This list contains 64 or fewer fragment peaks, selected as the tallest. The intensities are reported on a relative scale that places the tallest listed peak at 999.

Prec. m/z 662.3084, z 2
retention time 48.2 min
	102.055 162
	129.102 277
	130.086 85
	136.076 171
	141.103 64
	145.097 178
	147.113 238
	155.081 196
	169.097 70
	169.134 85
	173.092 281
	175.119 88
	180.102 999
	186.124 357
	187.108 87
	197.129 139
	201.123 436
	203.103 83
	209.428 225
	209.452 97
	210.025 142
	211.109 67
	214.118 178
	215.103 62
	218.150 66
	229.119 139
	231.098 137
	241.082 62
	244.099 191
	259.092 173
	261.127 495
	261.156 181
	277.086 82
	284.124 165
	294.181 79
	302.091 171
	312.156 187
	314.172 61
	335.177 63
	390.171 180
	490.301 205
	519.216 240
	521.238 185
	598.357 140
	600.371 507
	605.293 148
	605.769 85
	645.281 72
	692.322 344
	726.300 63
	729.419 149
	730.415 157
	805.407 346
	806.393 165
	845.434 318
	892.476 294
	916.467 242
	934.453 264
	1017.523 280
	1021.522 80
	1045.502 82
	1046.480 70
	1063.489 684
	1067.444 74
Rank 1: LM[Oxidation]EELSNTENK [0.99]
Mods: oxidation on M2
Chemical formula: C53H90N14O23S
Precursor error: -0.1 ppm
Matched intensity: 32%
From protein: LemA family protein (BSQ49_02515, A0A3Q8CSC3)
Neutral mass: 1322.602 Da
Residues whose order the peaks leave open: N7-E9
Interpreted peaks:
ion	m/z
y1 +K	147.113
y2 +N	261.156
y5 +NTE	605.293
y6 +S	692.322
y7 +L	805.407
y8 +E	934.453
y9 +E	1063.489
y10++ +M[Oxidation]	605.769
b2 +LM[Oxidation]	261.127
b3 +E	390.171
b4 +E	519.216
y1-H2O	129.102
y1-NH3	130.086
y9-NH3	1046.480
b2-CH4SO	197.129
immonium E	102.055
Probably co-isolated: ATEEYEPSVVAK, charge 2, m/z 661.82; its peaks: b2 173.092, y2 218.150, y6 600.371, y7 729.419, y8 892.476, y9 1021.522

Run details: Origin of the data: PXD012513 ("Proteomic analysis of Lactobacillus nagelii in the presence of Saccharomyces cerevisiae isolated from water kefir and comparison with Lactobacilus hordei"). The digestion used trypsin. Instrument used: Q Exactive HF. Fragmentation used: HCD.